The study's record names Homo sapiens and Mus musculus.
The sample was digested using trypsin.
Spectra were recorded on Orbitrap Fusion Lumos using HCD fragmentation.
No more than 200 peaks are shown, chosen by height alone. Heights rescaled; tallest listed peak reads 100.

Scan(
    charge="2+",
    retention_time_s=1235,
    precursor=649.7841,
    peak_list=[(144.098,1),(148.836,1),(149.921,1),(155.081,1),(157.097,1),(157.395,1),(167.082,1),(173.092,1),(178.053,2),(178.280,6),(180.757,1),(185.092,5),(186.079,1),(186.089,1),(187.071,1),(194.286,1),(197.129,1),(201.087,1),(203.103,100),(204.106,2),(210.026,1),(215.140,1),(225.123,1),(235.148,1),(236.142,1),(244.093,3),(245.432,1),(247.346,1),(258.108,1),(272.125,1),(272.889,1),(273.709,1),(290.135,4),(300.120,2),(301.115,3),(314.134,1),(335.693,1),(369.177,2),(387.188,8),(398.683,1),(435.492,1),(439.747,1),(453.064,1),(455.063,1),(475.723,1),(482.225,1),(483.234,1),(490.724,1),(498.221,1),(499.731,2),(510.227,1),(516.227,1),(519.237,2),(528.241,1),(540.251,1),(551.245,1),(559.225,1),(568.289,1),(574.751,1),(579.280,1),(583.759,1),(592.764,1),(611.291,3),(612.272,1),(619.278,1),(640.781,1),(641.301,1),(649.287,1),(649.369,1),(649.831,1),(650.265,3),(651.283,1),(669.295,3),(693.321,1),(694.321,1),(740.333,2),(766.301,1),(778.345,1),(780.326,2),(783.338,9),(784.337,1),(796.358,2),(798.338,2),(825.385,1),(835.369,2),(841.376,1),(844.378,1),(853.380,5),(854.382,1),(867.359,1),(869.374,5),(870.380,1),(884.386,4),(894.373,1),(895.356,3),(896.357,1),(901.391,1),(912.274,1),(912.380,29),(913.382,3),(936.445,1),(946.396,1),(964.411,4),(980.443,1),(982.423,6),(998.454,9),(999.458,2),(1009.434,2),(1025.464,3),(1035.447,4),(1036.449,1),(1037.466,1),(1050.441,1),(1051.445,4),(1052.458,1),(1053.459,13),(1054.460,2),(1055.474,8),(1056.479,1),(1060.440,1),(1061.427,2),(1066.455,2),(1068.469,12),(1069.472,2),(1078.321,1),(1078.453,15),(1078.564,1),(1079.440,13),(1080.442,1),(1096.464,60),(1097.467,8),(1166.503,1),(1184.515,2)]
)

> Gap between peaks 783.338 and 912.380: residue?
The spacing of 129.042 matches glutamate (E), whose residue mass is 129.043.

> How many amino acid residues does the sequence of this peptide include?
A total of 13 residues.

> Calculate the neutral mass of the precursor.
1297.554 Da, where the mass equals 2 times (m/z − 1.00728).

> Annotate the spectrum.
203.103 -> y2, 290.135 -> y3, 387.188 -> y4, 516.227 -> y5, 844.378 -> y8, 998.454 -> y10, 499.731 -> y10^2, 1055.474 -> y11, 528.241 -> y11^2, 1184.515 -> y12, 592.764 -> y12^2, 244.093 -> b2, 301.115 -> b3, 611.291 -> b6, 783.338 -> b8, 912.380 -> b9, 1009.434 -> b10, 1096.464 -> b11, 185.092 -> y2-H2O, 272.125 -> y3-H2O, 369.177 -> y4-H2O, 498.221 -> y5-H2O, 980.443 -> y10-H2O, 490.724 -> y10-H2O^2, 1037.466 -> y11-H2O, 519.237 -> y11-H2O^2, 1166.503 -> y12-H2O, 583.759 -> y12-H2O^2, 894.373 -> b9-H2O, 895.356 -> b9-NH3, 1078.453 -> b11-H2O, 1079.440 -> b11-NH3, 884.386 -> a9, 1068.469 -> a11, 640.781 -> p-H2O^2, 155.081 -> internal GP, 187.071 -> internal EG, 314.134 -> internal EPS, 483.234 -> internal PGRGD, 612.272 -> internal PGRGDE, 204.106 -> y2 isotope, 784.337 -> b8 isotope, 896.357 -> b9-NH3 isotope, 913.382 -> b9 isotope, 999.458 -> y10 isotope, 1056.479 -> y11 isotope, 1069.472 -> a11 isotope, 1080.442 -> b11-NH3 isotope, 1097.467 -> b11 isotope

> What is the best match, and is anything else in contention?
  [+43.0058]-AEGPGRGDEPSPS (85%)

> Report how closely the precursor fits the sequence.
From the calculated m/z, 649.7840, an error of +0.1 ppm follows.

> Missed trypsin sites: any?
1: after R6.